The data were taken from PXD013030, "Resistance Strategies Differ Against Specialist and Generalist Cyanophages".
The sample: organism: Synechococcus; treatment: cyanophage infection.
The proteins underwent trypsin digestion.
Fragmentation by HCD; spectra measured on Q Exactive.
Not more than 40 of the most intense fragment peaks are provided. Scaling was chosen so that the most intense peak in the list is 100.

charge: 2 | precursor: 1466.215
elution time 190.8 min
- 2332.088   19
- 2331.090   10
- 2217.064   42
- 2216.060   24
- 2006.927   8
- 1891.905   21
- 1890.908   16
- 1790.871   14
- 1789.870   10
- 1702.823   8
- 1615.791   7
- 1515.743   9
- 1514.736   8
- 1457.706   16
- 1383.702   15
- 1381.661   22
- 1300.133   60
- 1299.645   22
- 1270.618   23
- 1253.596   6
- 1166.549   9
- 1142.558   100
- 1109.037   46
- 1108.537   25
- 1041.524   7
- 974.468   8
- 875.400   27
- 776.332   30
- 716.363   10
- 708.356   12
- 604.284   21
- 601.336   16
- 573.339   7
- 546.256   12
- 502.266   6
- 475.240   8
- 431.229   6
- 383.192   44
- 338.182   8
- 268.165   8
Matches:
1) GIYPAVDPLDSTSTMLQPAVVGDEHYR - 99%
Elemental formula: C129H199N33O43S
Calculated monoisotopic mass: 2930.4120 Da
Matched intensity: 81%
Observed mass: 2930.415 Da
Residues whose order the peaks leave open: G1-P4, P8-D10, S11-T12, P18-A19, G22-D23, Y26-R27
Assigned peaks: 338.18 [y(2)] | 475.24 [y(3)] | 604.28 [y(4)] | 776.33 [y(6)] | 875.40 [y(7)] | 974.47 [y(8)] | 1142.56 [y(10)] | 1270.62 [y(11)] | 1383.70 [y(12)] | 1514.74 [y(13)] | 1615.79 [y(14)] | 1702.82 [y(15)] | 1890.91 [y(17)] | 2216.06 [y(20)] | 1108.54 [y(20)++] | 2331.09 [y(21)] | 431.23 [b(4)] | 502.27 [b(5)] | 601.34 [b(6)] | 716.36 [b(7)] | 1041.52 [b(10)] | 1789.87 [b(17)] | 1253.60 [y(11)-NH3] | 573.34 [a(6)] | 1457.71 [prec-NH3++] | 268.17 [internal-PAV] | 383.19 [internal-PAVD] | 1109.04 [y(20)++ 13C] | 1515.74 [y(13) 13C] | 1790.87 [b(17) 13C] | 1891.91 [y(17) 13C] | 2217.06 [y(20) 13C] | 2332.09 [y(21) 13C]